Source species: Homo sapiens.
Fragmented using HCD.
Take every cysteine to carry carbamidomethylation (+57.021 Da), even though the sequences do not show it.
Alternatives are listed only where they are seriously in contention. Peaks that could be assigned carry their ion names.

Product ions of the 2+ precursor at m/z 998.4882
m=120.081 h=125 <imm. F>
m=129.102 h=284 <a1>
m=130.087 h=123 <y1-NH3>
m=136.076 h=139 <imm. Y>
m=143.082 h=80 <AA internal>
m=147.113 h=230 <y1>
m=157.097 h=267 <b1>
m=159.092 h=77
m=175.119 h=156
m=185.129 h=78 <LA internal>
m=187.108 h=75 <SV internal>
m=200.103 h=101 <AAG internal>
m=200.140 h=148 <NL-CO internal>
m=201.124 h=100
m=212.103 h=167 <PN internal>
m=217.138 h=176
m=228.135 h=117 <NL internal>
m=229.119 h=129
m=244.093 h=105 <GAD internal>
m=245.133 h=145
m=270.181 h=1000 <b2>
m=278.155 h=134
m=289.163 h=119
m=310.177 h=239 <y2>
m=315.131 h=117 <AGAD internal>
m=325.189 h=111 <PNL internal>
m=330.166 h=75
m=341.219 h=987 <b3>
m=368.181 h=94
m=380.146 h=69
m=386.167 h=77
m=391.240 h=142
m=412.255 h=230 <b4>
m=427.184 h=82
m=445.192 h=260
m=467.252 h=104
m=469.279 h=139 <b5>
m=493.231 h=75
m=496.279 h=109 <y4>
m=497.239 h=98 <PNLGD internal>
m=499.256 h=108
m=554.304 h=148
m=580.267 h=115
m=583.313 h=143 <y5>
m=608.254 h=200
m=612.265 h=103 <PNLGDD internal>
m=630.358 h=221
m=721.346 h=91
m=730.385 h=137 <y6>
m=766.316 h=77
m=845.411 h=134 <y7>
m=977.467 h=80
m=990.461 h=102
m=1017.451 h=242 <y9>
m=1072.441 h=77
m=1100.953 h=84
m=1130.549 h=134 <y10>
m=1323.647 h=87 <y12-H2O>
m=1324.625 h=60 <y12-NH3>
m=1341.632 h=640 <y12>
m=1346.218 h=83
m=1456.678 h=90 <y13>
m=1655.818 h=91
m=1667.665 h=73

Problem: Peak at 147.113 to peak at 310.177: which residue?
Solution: The separation is 163.064, consistent with tyrosine (Y) at residue mass 163.063.

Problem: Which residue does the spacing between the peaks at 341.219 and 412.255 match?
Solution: Spacing 71.036 -> alanine (A), residue mass 71.037.

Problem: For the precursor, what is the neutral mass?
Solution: Take the m/z, subtract 1.00728, multiply what remains by 2, and you get 1994.962 Da.

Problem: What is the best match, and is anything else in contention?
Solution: [Carbamyl]-LLAAGADPNLGDDFSSVYK
Confidence in the match: 99%

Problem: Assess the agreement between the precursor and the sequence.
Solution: The calculated m/z is 998.4865, so the error is +1.7 ppm.

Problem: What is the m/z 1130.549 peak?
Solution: m/z 1130.549 is y10: the last 10 residues (LGDDFSSVYK), charge 1+.